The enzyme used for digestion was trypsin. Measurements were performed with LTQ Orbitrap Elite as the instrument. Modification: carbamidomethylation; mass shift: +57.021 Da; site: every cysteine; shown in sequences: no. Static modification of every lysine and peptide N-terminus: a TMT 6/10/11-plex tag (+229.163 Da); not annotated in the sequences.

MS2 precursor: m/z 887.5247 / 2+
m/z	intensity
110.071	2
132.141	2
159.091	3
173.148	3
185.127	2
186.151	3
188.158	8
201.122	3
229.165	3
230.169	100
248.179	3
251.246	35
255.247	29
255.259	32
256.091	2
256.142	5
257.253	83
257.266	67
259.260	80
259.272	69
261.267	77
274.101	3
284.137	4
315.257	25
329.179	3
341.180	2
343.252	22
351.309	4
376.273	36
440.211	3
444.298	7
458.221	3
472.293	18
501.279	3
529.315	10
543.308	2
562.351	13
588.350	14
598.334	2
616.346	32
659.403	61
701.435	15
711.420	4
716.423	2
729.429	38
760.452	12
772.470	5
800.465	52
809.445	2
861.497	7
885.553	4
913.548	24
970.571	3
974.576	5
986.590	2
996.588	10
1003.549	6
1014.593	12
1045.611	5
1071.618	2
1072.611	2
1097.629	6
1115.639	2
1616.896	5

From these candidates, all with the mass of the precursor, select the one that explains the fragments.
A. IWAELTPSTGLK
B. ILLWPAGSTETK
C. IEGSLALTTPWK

C
Matched b and y ion counts: 2 for A, 2 for B and 16 for C.

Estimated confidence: confident, 99%
Peak annotations: 376.273 is y1, 562.351 is y2, 659.403 is y3, 760.452 is y4, 861.497 is y5, 974.576 is y6, 1045.611 is y7, 343.252 is b1, 472.293 is b2, 529.315 is b3, 616.346 is b4, 729.429 is b5, 800.465 is b6, 913.548 is b7, 1014.593 is b8, 1115.639 is b9, 598.334 is b4-H2O, 711.420 is b5-H2O, 996.588 is b8-H2O, 1097.629 is b9-H2O, 315.257 is a1, 444.298 is a2, 588.350 is a4, 701.435 is a5, 772.470 is a6, 885.553 is a7, 256.091 is int. EGS-H2O, 274.101 is int. EGS, 329.179 is int. GSLA, 159.091 is immonium W, 230.169 is cleaved tag